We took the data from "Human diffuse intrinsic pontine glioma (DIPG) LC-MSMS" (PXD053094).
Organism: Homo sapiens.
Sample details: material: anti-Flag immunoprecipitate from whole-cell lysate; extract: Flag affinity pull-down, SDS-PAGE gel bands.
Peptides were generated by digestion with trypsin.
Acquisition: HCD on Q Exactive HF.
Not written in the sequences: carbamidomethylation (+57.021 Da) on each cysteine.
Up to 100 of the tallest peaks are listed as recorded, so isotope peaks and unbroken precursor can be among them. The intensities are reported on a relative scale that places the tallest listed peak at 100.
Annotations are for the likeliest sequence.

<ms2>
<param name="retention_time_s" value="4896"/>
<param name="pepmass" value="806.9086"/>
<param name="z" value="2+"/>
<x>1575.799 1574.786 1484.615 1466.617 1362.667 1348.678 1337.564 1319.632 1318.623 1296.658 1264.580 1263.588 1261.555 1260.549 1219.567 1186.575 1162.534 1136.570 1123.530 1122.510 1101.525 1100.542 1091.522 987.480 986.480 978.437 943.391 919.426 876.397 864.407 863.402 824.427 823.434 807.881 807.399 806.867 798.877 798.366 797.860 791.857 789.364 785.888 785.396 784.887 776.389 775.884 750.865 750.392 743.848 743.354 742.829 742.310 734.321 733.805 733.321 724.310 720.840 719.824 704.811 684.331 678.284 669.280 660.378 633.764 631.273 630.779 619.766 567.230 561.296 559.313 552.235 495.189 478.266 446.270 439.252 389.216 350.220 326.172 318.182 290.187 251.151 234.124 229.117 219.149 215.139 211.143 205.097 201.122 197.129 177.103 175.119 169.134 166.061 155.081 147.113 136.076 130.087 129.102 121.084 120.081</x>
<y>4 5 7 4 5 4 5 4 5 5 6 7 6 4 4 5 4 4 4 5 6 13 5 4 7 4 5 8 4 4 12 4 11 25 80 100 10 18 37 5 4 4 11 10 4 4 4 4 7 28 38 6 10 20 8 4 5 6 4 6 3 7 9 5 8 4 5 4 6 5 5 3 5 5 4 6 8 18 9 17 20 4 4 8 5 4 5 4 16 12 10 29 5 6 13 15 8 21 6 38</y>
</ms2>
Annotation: 147.11: y1, 478.27: y4, 978.44: y8, 1091.52: y9, 1162.53: y10, 1263.59: y11, 1362.67: y12, 251.15: b2, 350.22: b3, 129.10: y1-H2O, 130.09: y1-NH3, 201.12: y2-NH3, 136.08: immonium Y
Assignment: LHVTALDYLAPYAK with a calcium ion in place of two protons (+37.947 Da) (unlocalised)
Confidence: uncertain